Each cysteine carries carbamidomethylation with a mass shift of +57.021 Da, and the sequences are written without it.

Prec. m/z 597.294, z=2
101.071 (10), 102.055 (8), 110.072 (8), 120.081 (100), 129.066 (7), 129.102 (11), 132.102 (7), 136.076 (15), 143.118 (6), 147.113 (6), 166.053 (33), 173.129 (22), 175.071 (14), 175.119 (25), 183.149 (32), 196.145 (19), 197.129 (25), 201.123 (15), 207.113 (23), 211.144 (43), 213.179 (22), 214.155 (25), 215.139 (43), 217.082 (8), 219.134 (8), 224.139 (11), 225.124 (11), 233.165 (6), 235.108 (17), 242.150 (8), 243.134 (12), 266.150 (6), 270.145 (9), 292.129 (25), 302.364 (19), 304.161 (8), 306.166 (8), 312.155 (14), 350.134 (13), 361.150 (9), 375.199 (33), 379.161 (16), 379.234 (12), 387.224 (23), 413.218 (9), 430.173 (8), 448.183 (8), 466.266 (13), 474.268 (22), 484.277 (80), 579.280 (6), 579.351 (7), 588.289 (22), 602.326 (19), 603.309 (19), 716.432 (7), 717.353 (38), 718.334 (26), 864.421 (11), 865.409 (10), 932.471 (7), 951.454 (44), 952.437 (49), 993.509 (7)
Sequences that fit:
* Q(+0.98)LSFDQVAER: 50%
* QLSFDQ(+0.98)VAER: 40%
These differ only in where the modification sits.
Fragment ions (top candidate):
* 101.071 = imm(Q)
* 102.055 = a1
* 120.081 = imm(F)
* 175.119 = y1
* 215.139 = a2
* 225.124 = b2-H2O
* 243.134 = b2
* 304.161 = y2
* 312.155 = b3-H2O
* 350.134 = int SFD
* 375.199 = y3
* 474.268 = y4
* 588.289 = parent-H2O++
* 602.326 = y5
* 717.353 = y6
* 864.421 = y7
* 951.454 = y8

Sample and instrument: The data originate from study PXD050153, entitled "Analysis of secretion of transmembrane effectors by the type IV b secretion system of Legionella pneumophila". Derived from Legionella pneumophila. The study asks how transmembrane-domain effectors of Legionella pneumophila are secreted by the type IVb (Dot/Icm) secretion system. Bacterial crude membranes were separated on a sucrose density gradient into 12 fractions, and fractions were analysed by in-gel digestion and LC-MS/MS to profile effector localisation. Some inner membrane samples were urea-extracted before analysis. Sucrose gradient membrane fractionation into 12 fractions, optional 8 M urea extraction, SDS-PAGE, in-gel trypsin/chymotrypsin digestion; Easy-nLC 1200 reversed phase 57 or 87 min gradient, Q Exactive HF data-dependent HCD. Peptides were produced with trypsin as the protease. Fragmentation by HCD.